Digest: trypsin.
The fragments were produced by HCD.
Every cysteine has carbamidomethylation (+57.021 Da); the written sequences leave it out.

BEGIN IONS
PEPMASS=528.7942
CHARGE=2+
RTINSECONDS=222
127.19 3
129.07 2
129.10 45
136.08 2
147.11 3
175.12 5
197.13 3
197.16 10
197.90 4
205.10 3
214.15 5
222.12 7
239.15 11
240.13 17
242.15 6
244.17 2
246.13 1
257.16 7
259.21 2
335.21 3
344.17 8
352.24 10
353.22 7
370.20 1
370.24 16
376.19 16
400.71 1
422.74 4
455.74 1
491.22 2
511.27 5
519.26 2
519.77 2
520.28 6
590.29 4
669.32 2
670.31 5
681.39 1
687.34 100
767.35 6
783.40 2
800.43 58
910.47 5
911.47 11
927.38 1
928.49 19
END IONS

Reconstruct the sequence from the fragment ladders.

A precursor at m/z 528.7942 with charge 2+ means a neutral mass of 1055.574 Da.

In the y series, reading runs from the C-terminus and begins at water plus a proton (19.018):
y1 175.12: +156.10 = R
y3 376.19: +201.07 = a mass that would fit N + S
y4 491.22: +115.03 = D
y5 590.29: +99.07 = V
y6 687.34: +97.05 = P
y7 800.43: +113.09 = L/I
y8 928.49: +128.06 = Q
Interval from the last y ion to the full peptide (MH+): 128.09 = K

b ions in order from the N-terminus, measured from a proton (1.007):
b2 257.16: +256.15 = a mass that would fit K + Q
b3 370.24: +113.08 = L/I
b(n) 681.39: +311.15 = an unresolved gap
From the last b ion to the whole peptide (MH+, less water): 357.18 = an unresolved gap

Partial sequence: KQLPVD[gap 201.07]R. Read L as L or I.

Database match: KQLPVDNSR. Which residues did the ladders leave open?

201.07 = NS (calculated 201.075)
The whole peptide comes to 1055.572 Da, against 1055.574 measured.

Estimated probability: 99%
Fragment assignments: 687.34 = y6; 800.43 = y7; 928.49 = y8; 240.13 = b2-NH3; 370.24 = b3; 376.19 = y3; 911.47 = y8-NH3; 239.15 = b2-H2O; 352.24 = b3-H2O; 344.17 = y6(2+); 257.16 = b2; 353.22 = b3-NH3; 520.28 = p-NH3(2+); 242.15 = internal-QL; 910.47 = y8-H2O; 175.12 = y1; 214.15 = internal-QL-CO; 670.31 = y6-NH3; 590.29 = y5; 197.13 = internal-PV; 491.22 = y4; 669.32 = y6-H2O; 783.40 = y7-NH3; 455.74 = y8-H2O(2+); 681.39 = b6; 400.71 = y7(2+)